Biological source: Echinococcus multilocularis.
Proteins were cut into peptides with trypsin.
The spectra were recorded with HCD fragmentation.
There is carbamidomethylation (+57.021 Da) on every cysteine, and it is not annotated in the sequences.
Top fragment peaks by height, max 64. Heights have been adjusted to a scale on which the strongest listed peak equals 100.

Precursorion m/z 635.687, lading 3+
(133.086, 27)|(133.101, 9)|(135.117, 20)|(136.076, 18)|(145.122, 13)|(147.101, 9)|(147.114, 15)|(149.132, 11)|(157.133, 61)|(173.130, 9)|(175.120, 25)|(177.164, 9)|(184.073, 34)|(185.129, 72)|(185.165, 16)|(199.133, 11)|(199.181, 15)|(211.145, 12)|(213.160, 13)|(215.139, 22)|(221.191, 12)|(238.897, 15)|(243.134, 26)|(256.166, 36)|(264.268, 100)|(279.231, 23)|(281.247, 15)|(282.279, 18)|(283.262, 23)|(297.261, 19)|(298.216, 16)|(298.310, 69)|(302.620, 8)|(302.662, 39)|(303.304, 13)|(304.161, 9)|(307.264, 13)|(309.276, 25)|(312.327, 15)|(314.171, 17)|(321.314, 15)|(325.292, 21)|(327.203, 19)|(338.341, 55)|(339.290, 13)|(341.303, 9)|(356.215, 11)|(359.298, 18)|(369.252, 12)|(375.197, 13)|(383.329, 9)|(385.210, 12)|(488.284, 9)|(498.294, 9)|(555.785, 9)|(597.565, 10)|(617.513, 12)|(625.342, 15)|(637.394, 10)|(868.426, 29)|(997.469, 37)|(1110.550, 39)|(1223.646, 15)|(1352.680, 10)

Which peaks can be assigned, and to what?
175.12 = y1+ +R; 304.16 = y2+ +E; 375.20 = y3+ +A; 488.28 = y4+ +L; 625.34 = y5+ +H; 868.43 = y7+ +NE; 997.47 = y8+ +E; 1110.55 = y9+ +L; 555.79 = y9++; 1223.65 = y10+ +I; 1352.68 = y11+ +E; 185.13 = b2+ +IA; 298.22 = b3+ +L; 369.25 = b4+ +A; 157.13 = a2+; 256.17 = internal ALA; 314.17 = internal ALE; 327.20 = internal ALAA; 385.21 = internal AALE

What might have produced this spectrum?
IALAALEILENEHLAER - 0.99

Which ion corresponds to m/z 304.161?
That peak, m/z 304.161, is y2+: the last 2 residues (ER), charge 1+.

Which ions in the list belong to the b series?
b2, b3 and b4.